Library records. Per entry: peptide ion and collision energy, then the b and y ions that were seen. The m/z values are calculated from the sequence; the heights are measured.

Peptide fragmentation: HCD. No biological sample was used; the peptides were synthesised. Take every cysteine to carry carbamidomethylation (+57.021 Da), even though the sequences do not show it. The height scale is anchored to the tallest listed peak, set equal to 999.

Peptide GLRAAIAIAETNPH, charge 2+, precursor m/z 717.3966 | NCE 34
[
156.08[999] y1
171.11[20] b2
253.13[999] y2
327.21[90] b3
367.17[60] y3
383.75[40] b8^2+
419.27[40] b9^2+
468.22[30] y4
534.31[40] b11^2+
582.37[80] b6
653.41[150] b7
668.30[70] y6
766.49[210] b8
837.53[150] b9
852.42[40] y8
966.57[230] b10
1067.62[110] b11
1181.66[769] b12
]

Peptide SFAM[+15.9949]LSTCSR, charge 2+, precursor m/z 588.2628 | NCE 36
[
175.12[260] y1
235.11[460] b2
262.15[30] y2
306.14[360] b3
422.18[90] y3
453.18[100] b4
523.23[230] y4
610.26[999] y5
723.35[959] y6
870.38[170] y7
941.42[210] y8
]

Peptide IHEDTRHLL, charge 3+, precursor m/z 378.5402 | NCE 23
[
132.10[80] y1
245.19[60] y2
251.15[170] b2
320.20[689] y5^2+
376.69[50] b6^2+
380.19[20] b3
382.24[10] y3
442.24[180] y7^2+
445.22[410] b7^2+
495.22[300] b4
501.76[120] b8^2+
510.76[999] y8^2+
639.39[30] y5
752.37[50] b6
754.42[40] y6
883.46[50] y7
889.43[30] b7
]